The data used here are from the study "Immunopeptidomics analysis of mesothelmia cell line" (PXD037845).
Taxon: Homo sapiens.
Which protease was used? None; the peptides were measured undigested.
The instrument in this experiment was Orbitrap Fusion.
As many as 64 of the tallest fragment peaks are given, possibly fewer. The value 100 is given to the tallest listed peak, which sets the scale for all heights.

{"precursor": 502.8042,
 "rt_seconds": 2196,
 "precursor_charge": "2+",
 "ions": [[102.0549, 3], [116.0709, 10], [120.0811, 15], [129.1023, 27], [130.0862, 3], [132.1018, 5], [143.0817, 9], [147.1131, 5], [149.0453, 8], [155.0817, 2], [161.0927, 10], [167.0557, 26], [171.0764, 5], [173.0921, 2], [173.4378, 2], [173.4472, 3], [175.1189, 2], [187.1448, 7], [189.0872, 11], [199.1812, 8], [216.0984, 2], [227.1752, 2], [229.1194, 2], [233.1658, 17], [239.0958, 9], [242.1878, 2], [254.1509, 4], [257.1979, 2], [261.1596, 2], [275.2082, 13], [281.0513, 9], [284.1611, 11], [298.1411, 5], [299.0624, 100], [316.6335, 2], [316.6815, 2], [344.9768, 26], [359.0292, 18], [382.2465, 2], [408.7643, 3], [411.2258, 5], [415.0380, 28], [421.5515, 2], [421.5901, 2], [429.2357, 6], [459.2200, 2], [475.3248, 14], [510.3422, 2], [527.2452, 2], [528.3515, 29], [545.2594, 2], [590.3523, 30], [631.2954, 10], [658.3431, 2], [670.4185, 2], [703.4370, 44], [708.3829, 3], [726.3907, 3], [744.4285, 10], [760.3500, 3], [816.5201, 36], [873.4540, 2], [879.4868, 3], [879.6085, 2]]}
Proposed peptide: STLIDSLKK (confidence 99%)
Elemental formula: C44H81N11O15; Calculated mass: 1003.5914 Da; Error: +2.5 ppm; Explained intensity: 34%; Backbone bonds with an ion: 6 of 8; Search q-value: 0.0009; From protein: Protein MON2 homolog (MON2, Q7Z3U7); Location: 1650-1658; Organism: Homo sapiens
Fragment matches:
* 129.1023 = y1-H2O
* 130.0862 = y1-NH3
* 147.1131 = y1
* 161.0927 = a2
* 171.0764 = b2-H2O
* 189.0872 = b2
* 257.1979 = y2-H2O
* 275.2082 = y2
* 284.1611 = b3-H2O
* 408.7643 = y7(2+)
* 429.2357 = LIDS internal
* 475.3248 = y4
* 590.3523 = y5
* 703.4370 = y6
* 816.5201 = y7